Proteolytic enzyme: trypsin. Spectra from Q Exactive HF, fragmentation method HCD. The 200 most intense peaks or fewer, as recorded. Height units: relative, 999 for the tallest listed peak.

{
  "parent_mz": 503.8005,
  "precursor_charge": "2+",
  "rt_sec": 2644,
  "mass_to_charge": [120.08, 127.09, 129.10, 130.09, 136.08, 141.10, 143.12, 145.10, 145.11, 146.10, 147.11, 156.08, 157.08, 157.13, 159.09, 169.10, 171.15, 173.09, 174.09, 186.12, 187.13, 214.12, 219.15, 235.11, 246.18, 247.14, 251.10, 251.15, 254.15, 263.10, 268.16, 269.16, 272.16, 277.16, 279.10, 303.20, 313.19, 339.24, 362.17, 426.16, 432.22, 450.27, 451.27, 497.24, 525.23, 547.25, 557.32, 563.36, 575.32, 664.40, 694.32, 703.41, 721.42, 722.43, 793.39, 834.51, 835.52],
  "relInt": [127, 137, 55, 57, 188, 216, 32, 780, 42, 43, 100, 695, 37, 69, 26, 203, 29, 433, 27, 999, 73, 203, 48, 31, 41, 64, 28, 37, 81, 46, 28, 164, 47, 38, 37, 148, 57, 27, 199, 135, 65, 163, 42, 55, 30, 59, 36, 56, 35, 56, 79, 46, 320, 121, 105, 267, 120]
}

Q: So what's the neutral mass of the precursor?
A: Result 1005.586 Da; calc: (m/z − 1.00728) × 2.

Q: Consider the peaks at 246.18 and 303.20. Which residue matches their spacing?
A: Observed 57.02, residue mass 57.02, matched to glycine (G).

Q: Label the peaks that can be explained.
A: 147.11 y1+ | 246.18 y2+ | 303.20 y3+ | 450.27 y4+ | 563.36 y5+ | 664.40 y6+ | 721.42 y7+ | 834.51 y8+ | 173.09 b2+ | 129.10 y1-H2O+ | 130.09 y1-NH3+ | 703.41 y7-H2O+ | 268.16 b3-H2O+ | 145.10 a2+ | 254.15 int. LGT-H2O | 272.16 int. LGT | 120.08 imm(F) | 146.10 a2+ iso1 | 174.09 b2+ iso1 | 451.27 y4+ iso1 | 722.43 y7+ iso1 | 835.52 y8+ iso1

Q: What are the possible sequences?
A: TALGTIFGVK
Confidence in the match: 99%
Other contenders: -

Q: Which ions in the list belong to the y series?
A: y1, y2, y3, y4, y5, y6, y7 and y8.

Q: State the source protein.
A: Sulfide:quinone oxidoreductase, mitochondrial (Sqor, Q9R112), residues 231 to 240.